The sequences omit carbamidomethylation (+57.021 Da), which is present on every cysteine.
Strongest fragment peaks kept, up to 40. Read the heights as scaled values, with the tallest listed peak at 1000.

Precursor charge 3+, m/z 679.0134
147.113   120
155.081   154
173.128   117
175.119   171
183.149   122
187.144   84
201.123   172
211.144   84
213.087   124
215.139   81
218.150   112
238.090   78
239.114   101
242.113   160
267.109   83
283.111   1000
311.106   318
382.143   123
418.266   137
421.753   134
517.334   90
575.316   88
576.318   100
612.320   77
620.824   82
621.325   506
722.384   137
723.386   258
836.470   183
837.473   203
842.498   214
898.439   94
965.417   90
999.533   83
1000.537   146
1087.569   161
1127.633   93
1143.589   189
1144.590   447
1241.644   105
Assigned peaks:
147.11  y1 +K
218.15  y2 +A
418.27  y4 +SI
517.33  y5 +V
842.50  y8 +PDI
421.75  y8++
1127.63  y11 +GVE
311.11  b2 +M[Dioxidation]F
382.14  b3 +A
965.42  b8
201.12  y2-NH3
283.11  a2
Match: M[Dioxidation]FAIEHFGVEPDIVSIAK (0.85)
Error: +2.5 ppm
Intensity explained: 38%
Protein: 4-aminobutyrate aminotransferase (COPRO5265_1072, B5Y9D6)
Position in protein: 269-286
Measured neutral mass: 2034.018 Da
Residues whose order the peaks leave open: M1-F2, I4-F7, V9-E10, P11-I13, S15-I16

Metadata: Sample conditions: organism: SEM1b microbial consortium (Ruminiclostridium thermocellum, Coprothermobacter proteolyticus, Methanothermobacter thermautotrophicus and others); material: cells from culture; medium: spruce cellulose medium; time: 23 h. Proteins were digested with trypsin. Fragmentation: HCD; instrument: Q Exactive.